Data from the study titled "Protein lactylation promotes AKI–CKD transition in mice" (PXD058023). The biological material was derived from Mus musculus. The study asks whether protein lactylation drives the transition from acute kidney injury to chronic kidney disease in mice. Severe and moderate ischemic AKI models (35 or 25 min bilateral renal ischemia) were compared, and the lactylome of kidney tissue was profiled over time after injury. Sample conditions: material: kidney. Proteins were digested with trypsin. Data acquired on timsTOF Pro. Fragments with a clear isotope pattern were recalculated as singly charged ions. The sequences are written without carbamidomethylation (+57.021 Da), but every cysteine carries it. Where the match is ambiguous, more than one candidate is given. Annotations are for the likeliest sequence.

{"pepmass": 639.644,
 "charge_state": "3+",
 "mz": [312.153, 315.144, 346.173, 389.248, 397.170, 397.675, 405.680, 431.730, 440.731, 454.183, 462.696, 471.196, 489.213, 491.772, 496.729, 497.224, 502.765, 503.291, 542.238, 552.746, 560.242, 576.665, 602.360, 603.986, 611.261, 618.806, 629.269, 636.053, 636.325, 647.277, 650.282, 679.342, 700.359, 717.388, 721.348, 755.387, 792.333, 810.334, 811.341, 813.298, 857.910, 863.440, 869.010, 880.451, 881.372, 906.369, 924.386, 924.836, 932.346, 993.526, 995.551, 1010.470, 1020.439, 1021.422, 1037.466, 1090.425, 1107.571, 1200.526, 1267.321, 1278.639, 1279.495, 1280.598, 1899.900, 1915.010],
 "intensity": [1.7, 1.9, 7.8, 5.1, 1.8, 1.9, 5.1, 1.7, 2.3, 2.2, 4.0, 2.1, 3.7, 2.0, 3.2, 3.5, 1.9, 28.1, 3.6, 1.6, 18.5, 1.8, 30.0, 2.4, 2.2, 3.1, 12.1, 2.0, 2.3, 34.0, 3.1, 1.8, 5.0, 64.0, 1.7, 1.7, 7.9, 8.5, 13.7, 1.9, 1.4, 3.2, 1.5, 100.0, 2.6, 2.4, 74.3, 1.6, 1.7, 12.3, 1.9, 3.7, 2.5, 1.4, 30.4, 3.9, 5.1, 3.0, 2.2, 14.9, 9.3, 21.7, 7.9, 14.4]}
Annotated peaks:
389.248	y2 +K[hydroxyisobutyryl]R
503.291	y3 +N
602.360	y4 +V
717.388	y5 +D
880.451	y6 +Y
440.731	y6++
993.526	y7 +I
1107.571	y8 +N
679.342	y10++ +SY
489.213	b4
560.242	b5 +A
647.277	b6 +S
810.334	b7 +Y
405.680	b7++
924.386	b8 +N
462.696	b8++
1037.466	b9 +I
1200.526	b10 +Y
700.359	y5-NH3
863.440	y6-NH3
431.730	y6-H2O++
471.196	b4-H2O
542.238	b5-H2O
629.269	b6-H2O
792.333	b7-H2O
906.369	b8-H2O
454.183	b8-NH3++
1020.439	b9-NH3
Peptide: HSYTASYNIYDVNK[hydroxyisobutyryl]R, 90%
Theoretical neutral mass: 1915.9064 Da; Backbone bonds with an ion: 10 of 14; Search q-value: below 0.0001; From protein: Dipeptidyl peptidase 4 (Dpp4, P28843); Protein positions: 120-134; Species: Mus musculus; Observed mass: 1915.910 Da; Order not fixed by the main ion series: H1-T4, K14-R15